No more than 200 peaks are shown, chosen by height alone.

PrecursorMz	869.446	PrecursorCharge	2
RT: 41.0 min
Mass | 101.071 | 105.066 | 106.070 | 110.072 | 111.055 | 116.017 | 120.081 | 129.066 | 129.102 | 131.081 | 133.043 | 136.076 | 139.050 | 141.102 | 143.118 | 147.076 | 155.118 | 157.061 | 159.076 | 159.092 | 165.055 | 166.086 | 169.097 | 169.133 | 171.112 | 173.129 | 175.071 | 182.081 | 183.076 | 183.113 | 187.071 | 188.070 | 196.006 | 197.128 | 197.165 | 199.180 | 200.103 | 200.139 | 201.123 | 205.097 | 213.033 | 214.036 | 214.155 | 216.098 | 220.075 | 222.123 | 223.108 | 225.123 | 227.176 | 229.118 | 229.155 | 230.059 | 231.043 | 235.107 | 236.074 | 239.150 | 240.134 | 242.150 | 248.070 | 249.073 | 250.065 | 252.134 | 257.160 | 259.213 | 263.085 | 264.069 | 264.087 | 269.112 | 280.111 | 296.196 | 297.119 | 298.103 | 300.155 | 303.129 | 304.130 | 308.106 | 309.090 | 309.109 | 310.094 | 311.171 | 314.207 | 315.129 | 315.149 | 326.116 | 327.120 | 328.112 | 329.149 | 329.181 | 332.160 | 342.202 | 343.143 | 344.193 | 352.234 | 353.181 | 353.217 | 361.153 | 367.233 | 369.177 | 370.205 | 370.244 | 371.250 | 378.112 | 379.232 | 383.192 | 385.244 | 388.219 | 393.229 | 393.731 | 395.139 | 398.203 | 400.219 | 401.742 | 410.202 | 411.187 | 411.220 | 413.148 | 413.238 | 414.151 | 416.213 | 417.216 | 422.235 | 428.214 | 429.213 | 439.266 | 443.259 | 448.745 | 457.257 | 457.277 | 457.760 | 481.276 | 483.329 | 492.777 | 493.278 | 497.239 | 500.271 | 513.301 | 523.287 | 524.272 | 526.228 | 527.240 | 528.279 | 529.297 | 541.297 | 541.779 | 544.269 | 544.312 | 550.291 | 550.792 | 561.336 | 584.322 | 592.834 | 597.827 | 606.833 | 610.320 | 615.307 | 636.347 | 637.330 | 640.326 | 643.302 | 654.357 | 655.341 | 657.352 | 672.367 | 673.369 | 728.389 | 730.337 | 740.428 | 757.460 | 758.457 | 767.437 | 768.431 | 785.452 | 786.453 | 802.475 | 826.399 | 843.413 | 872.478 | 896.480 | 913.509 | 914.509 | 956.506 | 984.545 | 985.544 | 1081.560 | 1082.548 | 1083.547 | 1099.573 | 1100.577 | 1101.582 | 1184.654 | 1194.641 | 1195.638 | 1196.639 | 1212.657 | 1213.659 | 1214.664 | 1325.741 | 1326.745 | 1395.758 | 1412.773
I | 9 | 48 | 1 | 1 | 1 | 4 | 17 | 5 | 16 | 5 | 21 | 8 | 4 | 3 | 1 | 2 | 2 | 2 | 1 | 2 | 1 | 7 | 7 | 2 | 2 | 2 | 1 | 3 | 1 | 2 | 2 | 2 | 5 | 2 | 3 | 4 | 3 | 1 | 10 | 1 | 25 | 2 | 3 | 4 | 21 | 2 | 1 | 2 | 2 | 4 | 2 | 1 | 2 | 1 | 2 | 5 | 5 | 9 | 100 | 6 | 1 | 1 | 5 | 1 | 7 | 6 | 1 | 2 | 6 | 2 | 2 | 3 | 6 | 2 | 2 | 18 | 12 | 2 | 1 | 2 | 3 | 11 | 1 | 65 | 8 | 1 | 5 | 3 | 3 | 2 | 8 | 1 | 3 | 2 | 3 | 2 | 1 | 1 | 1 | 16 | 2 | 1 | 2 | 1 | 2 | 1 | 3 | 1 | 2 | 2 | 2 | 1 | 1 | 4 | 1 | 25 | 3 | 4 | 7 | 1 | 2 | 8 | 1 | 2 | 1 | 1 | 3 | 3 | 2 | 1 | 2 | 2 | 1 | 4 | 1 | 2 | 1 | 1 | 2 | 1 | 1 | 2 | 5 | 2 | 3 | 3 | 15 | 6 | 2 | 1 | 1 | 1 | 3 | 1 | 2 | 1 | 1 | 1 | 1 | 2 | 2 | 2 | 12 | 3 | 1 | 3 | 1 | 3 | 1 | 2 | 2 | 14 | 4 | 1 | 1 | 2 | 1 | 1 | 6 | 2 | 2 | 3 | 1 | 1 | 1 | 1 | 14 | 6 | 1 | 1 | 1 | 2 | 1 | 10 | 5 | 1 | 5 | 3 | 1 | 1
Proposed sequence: KQISSQIQADLISC(+57.02)F
ID confidence: very high, 99%
Theoretical neutral mass: 1736.8767 Da
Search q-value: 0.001
Precursor neutral mass: 1736.877 Da
Ions assigned:
| m/z | ion |
|---|---|
| 101.071 | imm. Q |
| 120.081 | imm. F |
| 133.043 | imm. C(cam) |
| 166.086 | y1 |
| 239.150 | b2-H2O |
| 240.134 | b2-NH3 |
| 257.160 | b2 |
| 296.196 | internal LIS-H2O |
| 300.155 | internal ADL |
| 303.129 | internal SSQ |
| 308.106 | y2-H2O |
| 309.109 | y2-H2O isotope |
| 311.171 | internal QIS-H2O |
| 314.207 | internal LIS |
| 315.129 | internal QAD |
| 326.116 | y2 |
| 327.120 | y2 isotope |
| 329.181 | internal QIS |
| 342.202 | internal DLI |
| 343.143 | internal ISC(+57.02)-H2O |
| 352.234 | b3-H2O |
| 353.217 | b3-NH3 |
| 361.153 | internal ISC(+57.02) |
| 370.205 | internal QIQ |
| 370.244 | b3 |
| 371.250 | b3 isotope |
| 393.229 | b7++ |
| 393.731 | b7++ isotope |
| 395.139 | y3-H2O |
| 413.148 | y3 |
| 413.238 | internal ADLI |
| 414.151 | y3 isotope |
| 416.213 | internal QISS |
| 417.216 | internal QISS isotope |
| 428.214 | internal IQAD |
| 429.213 | internal IQAD isotope |
| 439.266 | b4-H2O |
| 448.745 | b8-NH3++ |
| 457.257 | b8++ |
| 457.277 | b4 |
| 457.760 | b8++ isotope |
| 492.777 | b9++ |
| 493.278 | b9++ isotope |
| 526.228 | y4 |
| 541.779 | b10-NH3++ |
| 544.312 | b5 |
| 550.291 | b10++ |
| 550.792 | b10++ isotope |
| 597.827 | b11-H2O++ |
| 606.833 | b11++ |
| 654.357 | b6-H2O |
| 655.341 | b6-NH3 |
| 672.367 | b6 |
| 673.369 | b6 isotope |
| 757.460 | a7 |
| 758.457 | a7 isotope |
| 767.437 | b7-H2O |
| 768.431 | b7-NH3 |
| 785.452 | b7 |
| 786.453 | b7 isotope |
| 896.480 | b8-NH3 |
| 913.509 | b8 |
| 914.509 | b8 isotope |
| 984.545 | b9 |
| 985.544 | b9 isotope |
| 1081.560 | b10-H2O |
| 1082.548 | b10-NH3 |
| 1083.547 | b10-NH3 isotope |
| 1099.573 | b10 |
| 1100.577 | b10 isotope |
| 1101.582 | b10 2nd isotope |
| 1194.641 | b11-H2O |
| 1195.638 | b11-NH3 |
| 1196.639 | b11-NH3 isotope |
| 1212.657 | b11 |
| 1213.659 | b11 isotope |
| 1214.664 | b11 2nd isotope |
| 1325.741 | b12 |
| 1326.745 | b12 isotope |
| 1395.758 | b13-NH3 |
| 1412.773 | b13 |

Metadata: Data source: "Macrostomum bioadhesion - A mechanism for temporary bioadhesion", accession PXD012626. Origin (species): Macrostomum lignano. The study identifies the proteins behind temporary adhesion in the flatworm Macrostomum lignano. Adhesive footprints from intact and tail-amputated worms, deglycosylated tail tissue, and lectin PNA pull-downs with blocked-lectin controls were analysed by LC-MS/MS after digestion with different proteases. Sample conditions: strain: DV1; material: adhesive footprints. Protein digestion was performed with chymotrypsin. Acquired on Q Exactive with HCD.